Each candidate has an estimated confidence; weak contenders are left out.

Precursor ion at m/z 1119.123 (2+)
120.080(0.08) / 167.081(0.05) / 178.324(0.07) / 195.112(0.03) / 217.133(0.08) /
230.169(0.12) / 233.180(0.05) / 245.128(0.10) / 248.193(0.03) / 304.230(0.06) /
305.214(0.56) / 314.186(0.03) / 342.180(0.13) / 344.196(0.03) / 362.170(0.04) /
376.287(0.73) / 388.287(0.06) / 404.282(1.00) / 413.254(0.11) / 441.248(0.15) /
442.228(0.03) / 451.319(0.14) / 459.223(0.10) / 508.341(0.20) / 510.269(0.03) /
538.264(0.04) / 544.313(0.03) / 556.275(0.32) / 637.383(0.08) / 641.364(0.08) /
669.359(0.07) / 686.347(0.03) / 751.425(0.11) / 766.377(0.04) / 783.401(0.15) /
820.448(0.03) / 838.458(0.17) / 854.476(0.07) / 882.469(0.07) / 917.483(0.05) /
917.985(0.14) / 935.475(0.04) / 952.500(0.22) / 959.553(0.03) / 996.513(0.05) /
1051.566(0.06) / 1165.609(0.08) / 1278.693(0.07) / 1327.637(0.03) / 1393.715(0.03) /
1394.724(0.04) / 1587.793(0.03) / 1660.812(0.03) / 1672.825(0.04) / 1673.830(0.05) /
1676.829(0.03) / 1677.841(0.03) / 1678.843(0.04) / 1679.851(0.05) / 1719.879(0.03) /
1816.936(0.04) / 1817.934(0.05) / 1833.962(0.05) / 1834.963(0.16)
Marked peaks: F immonium 120.080 | internal PP 195.112 | internal PF-CO 217.133 | internal PF 245.128 | whole tag 305.214 | internal PPF 342.180 | internal PFV 344.196 | internal FVD 362.170 | a1 376.287 | b1 404.282 | internal PPFV 441.248 | internal VDLN 442.228 | y1 451.319 | internal PFVD 459.223 | y2 508.341 | internal PPFVD 556.275 | y3 637.383 | internal PPFVDL 669.359 | internal PFVDLN 686.347 | y4 751.425 | y5 838.458 | y14²⁺ 917.483 | y6-NH3 935.475 | y6 952.500 | b6 959.553 | y7 1051.566 | y8 1165.609 | y9 1278.693 | y10 1393.715 | y10 isotope 1394.724 | y13-NH3 1719.879 | y14-NH3 1816.936 | y14-NH3 isotope 1817.934 | y14 1833.962
Assignment: [+304.2071]-VPPFVDLNVNSNEGK[+304.2071]
ID confidence: 0.99
Matched intensity: 73% | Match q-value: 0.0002 | Protein: ATP-dependent RNA helicase DDX18 (DDX18, Q9NVP1) | Location: 617-631

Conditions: The sample was sourced from Homo sapiens. Sample details: strain: SK-N-BE(2)C; material: cells; medium: DMEM with 10% fetal bovine serum; mixed conditions: Regorafenib vs DMSO vehicle, DHODH shRNA knockdown vs LacZ control; fraction: fraction 7. The digest was prepared with trypsin. Acquisition details: instrument Orbitrap Fusion Lumos, fragmentation HCD.